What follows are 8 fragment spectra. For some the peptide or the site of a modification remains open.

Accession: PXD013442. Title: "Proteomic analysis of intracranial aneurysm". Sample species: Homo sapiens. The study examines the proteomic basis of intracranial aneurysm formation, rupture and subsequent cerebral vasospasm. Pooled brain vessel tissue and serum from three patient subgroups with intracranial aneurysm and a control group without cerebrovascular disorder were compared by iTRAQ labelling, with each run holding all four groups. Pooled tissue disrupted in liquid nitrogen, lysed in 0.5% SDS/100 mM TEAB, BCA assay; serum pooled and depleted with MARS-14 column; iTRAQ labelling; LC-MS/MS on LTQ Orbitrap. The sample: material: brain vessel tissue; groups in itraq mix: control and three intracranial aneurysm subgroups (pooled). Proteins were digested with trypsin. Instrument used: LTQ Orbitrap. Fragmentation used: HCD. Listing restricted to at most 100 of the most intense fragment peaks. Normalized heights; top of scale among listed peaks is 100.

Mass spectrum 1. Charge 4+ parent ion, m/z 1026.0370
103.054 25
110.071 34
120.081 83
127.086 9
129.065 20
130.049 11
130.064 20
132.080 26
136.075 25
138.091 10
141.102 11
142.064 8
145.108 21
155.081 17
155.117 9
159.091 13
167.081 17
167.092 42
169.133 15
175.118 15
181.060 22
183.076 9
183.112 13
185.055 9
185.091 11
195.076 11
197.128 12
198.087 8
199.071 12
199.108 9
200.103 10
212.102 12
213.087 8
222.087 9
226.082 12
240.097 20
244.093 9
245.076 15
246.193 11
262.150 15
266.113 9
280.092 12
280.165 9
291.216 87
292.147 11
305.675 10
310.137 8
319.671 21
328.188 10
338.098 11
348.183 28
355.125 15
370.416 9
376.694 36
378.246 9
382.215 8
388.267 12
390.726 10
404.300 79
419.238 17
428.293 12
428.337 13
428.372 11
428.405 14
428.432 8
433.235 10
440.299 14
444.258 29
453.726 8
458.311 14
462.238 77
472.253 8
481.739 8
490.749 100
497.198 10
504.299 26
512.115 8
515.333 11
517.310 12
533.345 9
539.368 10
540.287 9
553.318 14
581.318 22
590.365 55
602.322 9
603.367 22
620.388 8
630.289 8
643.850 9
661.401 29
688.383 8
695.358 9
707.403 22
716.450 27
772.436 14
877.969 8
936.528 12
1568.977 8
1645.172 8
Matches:
#1 [+144.1021]-M[+15.9949]LVVLLQANRDPDAGIDEAQVEQDAQALFQAGELK[+144.1021] at M+1 0.85
Taxon: Homo sapiens
Precursor neutral mass: 4100.119 Da (M+1 peak)
Residues whose order the peaks leave open: L2-V3, L6-D11, P12-L28, F29-Q30
Interpreted peaks:
ion	m/z
y(1)+	291.216
immonium F	120.081
y(2)+	404.300
y(4)+	590.365
y(5)+	661.401
b(5)+	716.450
b(3)+	504.299
b(11)++	707.403
b(4)+	603.367
cleaved tag	145.108
y(6)-NH3+	772.436
b(3)-CH4SO+	440.299
y(7)+	936.528
y(3)-H2O+	515.333
b(1)+	292.147
b(4)-CH4SO+	539.368
internal DAG	244.093
y(3)+	533.345

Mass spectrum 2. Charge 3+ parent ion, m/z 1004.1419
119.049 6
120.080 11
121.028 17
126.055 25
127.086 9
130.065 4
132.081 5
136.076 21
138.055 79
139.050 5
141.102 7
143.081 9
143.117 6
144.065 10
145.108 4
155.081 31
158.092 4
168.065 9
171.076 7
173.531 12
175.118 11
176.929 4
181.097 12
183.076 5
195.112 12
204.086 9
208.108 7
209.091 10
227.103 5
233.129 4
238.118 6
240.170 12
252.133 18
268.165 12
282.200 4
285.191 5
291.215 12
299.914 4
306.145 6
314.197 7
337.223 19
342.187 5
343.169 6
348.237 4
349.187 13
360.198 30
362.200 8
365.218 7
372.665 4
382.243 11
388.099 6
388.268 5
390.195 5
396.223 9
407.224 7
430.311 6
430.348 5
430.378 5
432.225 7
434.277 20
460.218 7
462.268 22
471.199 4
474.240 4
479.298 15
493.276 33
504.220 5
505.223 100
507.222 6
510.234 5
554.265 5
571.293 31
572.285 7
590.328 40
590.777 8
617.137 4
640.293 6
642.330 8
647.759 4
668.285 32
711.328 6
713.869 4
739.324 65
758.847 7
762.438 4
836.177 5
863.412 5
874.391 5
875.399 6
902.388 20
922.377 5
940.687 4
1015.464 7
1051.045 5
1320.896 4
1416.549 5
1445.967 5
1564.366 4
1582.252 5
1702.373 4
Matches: unassigned
Precursor neutral mass: 3009.404 Da

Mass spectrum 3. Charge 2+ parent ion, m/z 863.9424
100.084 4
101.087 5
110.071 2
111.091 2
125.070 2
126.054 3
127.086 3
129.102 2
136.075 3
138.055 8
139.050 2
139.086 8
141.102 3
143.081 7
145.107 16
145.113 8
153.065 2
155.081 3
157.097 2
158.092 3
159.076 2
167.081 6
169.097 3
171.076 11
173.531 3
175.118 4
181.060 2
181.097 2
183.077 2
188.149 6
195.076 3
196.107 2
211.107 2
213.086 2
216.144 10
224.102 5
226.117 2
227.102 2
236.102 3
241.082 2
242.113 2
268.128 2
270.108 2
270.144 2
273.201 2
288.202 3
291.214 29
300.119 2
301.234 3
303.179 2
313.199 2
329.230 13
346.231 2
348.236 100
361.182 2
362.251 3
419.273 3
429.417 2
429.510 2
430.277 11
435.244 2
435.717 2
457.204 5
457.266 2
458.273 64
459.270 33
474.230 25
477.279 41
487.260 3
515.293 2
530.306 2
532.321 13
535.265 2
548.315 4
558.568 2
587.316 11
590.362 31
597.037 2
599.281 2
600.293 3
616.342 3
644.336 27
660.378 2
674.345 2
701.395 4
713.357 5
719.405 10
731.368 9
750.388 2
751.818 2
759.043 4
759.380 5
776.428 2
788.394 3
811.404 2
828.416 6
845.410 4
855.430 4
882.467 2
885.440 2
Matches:
#1 [+144.1021]-ALEE[+57.0215]SNYELEGK[+144.1021] 0.70
Precursor neutral mass: 1725.870 Da
Interpreted peaks:
ion	m/z
y(2)+	348.236
b(3)+	458.273
y(3)+	477.279
y(3)-H2O+	459.270
y(4)+	590.362
y(1)+	291.214
b(4)+	644.336
b(2)+	329.230
a(3)+	430.277
b(1)+	216.144
y(5)+	719.405
b(5)+	731.368
a(1)+	188.149
b(5)-H2O+	713.357
y(5)-H2O+	701.395
b(6)+	845.410
prec-NH3++	855.430
immonium Y	136.075
a(2)+	301.234
a(4)+	616.342
y(6)+	882.467
y(1)-H2O+	273.201

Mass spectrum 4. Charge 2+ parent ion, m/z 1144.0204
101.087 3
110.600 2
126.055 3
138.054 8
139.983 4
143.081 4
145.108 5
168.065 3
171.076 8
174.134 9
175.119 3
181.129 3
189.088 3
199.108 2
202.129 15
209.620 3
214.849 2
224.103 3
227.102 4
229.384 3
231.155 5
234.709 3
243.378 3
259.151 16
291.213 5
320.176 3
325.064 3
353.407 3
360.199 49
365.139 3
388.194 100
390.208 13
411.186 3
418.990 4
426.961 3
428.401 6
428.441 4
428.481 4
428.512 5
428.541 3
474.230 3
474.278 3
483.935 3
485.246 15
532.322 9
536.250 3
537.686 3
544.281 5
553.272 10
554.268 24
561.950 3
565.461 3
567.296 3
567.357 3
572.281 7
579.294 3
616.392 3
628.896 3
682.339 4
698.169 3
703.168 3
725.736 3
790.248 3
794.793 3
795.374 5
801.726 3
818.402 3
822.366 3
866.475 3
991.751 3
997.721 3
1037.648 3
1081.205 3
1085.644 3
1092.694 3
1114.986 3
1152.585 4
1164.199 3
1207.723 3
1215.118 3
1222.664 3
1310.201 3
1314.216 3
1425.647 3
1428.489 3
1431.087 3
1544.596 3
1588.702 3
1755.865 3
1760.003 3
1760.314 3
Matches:
#1 [+144.1021]-GGEPSPEGTTGQSYNQYSQR 0.90
Taxon: Homo sapiens
Precursor neutral mass: 2286.026 Da
Peptide ends: one end was not made by the enzyme
Residues whose order the peaks leave open: P6-Y14, N15-Q16, S18-Q19
Interpreted peaks:
ion	m/z
b(3)+	388.194
a(3)+	360.199
b(5)-H2O+	554.268
b(2)+	259.151
b(1)+	202.129
b(4)+	485.246
y(3)+	390.208
y(4)+	553.272
a(1)+	174.134
b(5)+	572.281
y(6)+	795.374
cleaved tag	145.108
a(2)+	231.155
a(5)+	544.281
internal EP	227.102
y(4)-NH3+	536.250
internal EPSP	411.186
b(15)-H2O+	1588.702
y(1)+	175.119
internal EP-CO	199.108

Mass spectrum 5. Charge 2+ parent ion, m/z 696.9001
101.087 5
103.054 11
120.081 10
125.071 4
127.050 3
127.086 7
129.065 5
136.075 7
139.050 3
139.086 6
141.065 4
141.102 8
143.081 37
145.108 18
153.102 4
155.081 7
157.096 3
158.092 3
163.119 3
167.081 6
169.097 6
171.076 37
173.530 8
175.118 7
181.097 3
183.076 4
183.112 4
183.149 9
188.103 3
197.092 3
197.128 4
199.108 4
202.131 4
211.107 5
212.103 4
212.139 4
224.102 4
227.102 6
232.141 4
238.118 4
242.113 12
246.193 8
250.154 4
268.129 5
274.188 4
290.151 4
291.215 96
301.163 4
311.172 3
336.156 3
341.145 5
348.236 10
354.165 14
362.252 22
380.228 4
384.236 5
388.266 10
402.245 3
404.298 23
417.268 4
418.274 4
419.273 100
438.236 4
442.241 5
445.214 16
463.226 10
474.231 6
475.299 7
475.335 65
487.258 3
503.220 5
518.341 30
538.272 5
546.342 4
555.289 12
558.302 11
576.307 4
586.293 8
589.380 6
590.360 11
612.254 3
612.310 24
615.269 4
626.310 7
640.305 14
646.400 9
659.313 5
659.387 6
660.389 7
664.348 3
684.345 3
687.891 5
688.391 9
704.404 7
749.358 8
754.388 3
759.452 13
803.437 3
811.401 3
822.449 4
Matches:
#1 [+144.1021]-SSGSLLNN[+0.9840]AIK[+144.1021] 0.98
Precursor neutral mass: 1391.786 Da
Residues whose order the peaks leave open: S2-S4
Interpreted peaks:
ion	m/z
y(1)+	291.215
y(3)+	475.335
y(2)+	404.298
cleaved tag	145.108
b(4)-H2O+	445.214
b(5)-H2O+	558.302
y(4)+	590.360
b(4)+	463.226
prec-NH3++	688.391
y(5)+	704.404
prec-H2O++	687.891
y(1)-NH3+	274.188
b(1)+	232.141
b(5)+	576.307
b(2)-H2O+	301.163
b(7)+	803.437

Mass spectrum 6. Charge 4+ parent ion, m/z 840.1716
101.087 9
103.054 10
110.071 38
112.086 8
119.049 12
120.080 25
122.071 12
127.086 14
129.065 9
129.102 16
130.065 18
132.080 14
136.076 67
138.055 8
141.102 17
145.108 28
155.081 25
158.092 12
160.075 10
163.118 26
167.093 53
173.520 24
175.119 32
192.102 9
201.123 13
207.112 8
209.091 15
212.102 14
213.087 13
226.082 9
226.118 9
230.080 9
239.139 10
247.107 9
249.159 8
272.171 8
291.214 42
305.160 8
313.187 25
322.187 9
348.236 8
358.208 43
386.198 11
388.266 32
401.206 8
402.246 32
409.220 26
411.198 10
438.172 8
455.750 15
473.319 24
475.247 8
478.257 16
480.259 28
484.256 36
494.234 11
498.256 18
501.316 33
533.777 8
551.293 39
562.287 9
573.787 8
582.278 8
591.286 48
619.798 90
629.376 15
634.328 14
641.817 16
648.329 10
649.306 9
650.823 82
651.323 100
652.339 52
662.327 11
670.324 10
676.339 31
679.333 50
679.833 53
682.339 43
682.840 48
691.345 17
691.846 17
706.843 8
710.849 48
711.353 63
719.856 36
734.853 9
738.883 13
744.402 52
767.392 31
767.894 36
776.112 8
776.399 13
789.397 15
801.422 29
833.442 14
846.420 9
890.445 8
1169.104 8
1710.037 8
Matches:
#1 [+144.1021]-LSGVQDGH[+57.0215]QDISLLYTEPGAGQTHTAASFR 0.75
Precursor neutral mass: 3356.657 Da
Interpreted peaks:
ion	m/z
y(13)++ isotope	651.323
b(10)++	619.798
y(13)++	650.823
immonium Y	136.076
b(12)-H2O++ isotope	711.353
y(6)+	652.339
b(6)+	744.402
b(12)-H2O++	710.849
y(5)+	551.293
immonium H	110.071
b(13)-H2O++ isotope	767.894
b(12)++	719.856
b(4)+	501.316
y(1)+	175.119
b(3)+	402.246
b(13)-H2O++	767.392
b(11)++	676.339
b(7)+	801.422
cleaved tag	145.108
y(4)+	480.259
y(3)+	409.220
internal PG	155.081
immonium F	120.080
a(4)+	473.319
b(8)++	498.256
y(13)-H2O++	641.817
y(7)+	789.397
b(5)+	629.376
internal PG-CO	127.086
y(6)-H2O+	634.328
internal IS	201.123
b(13)++	776.399
y(1)-NH3+	158.092
y(7)-H2O++	386.198
internal THTA	411.198
internal GA	129.065
b(9)++	562.287
y(2)+	322.187
internal PGA	226.118
y(8)+	890.445
internal H[+57.0215]QD	438.172
y(2)-NH3+	305.160
immonium R-NH3	112.086
y(11)++	573.787

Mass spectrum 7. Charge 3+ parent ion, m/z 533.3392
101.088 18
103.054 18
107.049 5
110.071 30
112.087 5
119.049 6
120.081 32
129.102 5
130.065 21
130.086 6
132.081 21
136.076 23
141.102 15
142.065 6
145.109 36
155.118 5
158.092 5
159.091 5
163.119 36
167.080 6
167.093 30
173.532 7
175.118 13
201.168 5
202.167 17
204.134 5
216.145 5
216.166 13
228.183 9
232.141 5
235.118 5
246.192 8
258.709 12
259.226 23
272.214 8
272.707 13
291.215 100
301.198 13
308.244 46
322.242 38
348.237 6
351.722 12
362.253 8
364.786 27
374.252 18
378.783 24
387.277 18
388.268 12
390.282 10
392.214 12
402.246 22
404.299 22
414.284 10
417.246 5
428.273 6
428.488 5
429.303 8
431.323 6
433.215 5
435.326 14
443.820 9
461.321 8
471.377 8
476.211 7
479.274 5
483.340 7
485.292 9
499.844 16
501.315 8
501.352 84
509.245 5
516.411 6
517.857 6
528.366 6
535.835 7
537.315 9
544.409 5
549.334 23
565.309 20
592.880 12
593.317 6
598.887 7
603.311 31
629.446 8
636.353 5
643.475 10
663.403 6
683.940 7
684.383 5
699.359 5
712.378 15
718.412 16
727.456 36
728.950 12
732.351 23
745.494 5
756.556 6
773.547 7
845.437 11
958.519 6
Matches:
#1 [+144.1021]-SGLYFIK[+144.1021]PLK[+144.1021] 0.99
Taxon: Homo sapiens
Precursor neutral mass: 1596.996 Da
Peptide ends: one end was not made by the enzyme
Residues whose order the peaks leave open: G2-L3
Interpreted peaks:
ion	m/z
y(1)+	291.215
y(3)+	501.352
cleaved tag	145.109
immonium F	120.081
b(7)++	549.334
immonium Y	136.076
y(2)+	404.299
b(3)+	402.246
b(4)+	565.309
y(4)++	387.277
a(3)+	374.252
b(5)+	712.378
y(5)++	443.820
a(4)+	537.315
y(4)+	773.547
y(3)-H2O+	483.340
y(9)++	683.940
y(7)++	598.887
b(1)+	232.141
a(5)+	684.383

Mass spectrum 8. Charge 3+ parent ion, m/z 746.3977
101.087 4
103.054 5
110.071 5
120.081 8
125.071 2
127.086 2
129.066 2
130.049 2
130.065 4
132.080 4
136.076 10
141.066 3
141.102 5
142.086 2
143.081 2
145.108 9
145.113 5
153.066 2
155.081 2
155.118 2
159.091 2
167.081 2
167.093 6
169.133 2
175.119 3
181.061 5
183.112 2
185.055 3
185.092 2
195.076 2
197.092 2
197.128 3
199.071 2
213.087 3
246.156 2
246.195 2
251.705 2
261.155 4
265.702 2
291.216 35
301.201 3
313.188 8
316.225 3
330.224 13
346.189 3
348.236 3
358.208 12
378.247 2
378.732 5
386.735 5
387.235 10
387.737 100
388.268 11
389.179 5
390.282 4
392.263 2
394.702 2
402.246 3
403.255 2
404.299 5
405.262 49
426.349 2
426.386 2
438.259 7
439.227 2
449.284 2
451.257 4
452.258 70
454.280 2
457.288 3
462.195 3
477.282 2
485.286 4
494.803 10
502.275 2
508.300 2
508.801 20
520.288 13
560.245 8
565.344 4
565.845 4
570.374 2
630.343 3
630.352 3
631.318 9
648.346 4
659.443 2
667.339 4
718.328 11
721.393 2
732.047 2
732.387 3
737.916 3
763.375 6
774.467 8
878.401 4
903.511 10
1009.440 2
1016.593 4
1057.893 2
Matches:
#1 [+144.1021]-K[+144.1021]LEDEILVMDDQN[+0.9840]NK[+144.1021] 0.98
Taxon: Homo sapiens
Precursor neutral mass: 2236.171 Da
Residues whose order the peaks leave open: K1-L2
Interpreted peaks:
ion	m/z
b(4)++	387.737
b(5)++	452.258
y(2)+	405.262
y(1)+	291.216
b(6)++	508.801
b(3)++	330.224
y(3)+	520.288
b(5)+	903.511
y(4)-NH3+	631.318
b(4)+	774.467
y(5)+	763.375
b(4)-H2O++	378.732
y(4)+	648.346
y(6)+	878.401
b(7)++ isotope	565.845
b(7)++	565.344
b(6)+	1016.593
internal ILVM	457.288
b(10)++	737.916
b(3)+	659.443
y(7)+	1009.440
y(3)-H2O+	502.275
b(2)++	265.702